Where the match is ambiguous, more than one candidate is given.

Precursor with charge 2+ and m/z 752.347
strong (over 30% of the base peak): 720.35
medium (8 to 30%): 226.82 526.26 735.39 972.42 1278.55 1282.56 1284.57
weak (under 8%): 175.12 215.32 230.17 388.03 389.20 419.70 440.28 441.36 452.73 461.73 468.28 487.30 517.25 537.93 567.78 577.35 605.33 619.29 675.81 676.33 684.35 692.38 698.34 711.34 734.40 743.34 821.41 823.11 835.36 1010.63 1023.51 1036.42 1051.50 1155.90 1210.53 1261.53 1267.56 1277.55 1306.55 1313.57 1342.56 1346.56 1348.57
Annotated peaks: {"y1": 175.12, "y8": 1036.42, "b1": 468.28, "b2": 605.33, "b3": 692.38, "b4": 821.41, "b5++": 461.73, "b6": 1051.50, "b6++": 526.26, "y3-CH4SO": 389.20, "y5-CH4SO": 619.29, "y7-CH4SO": 835.36, "y8-CH4SO": 972.42, "b5-H2O++": 452.73, "b6-H2O++": 517.25, "a1": 440.28, "a2": 577.35, "a6": 1023.51, "precursor-CH4SO++": 720.35, "precursor-H2O++": 743.34}
Sequence: [TMTpro]-YHSETEMM[Oxidation]R (confidence 0.50) / [TMTpro]-YHSETEM[Oxidation]MR (confidence 0.45)
The peaks do not settle the modification site.

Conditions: The sample was digested using trypsin. The instrument in this experiment was Orbitrap Fusion Lumos.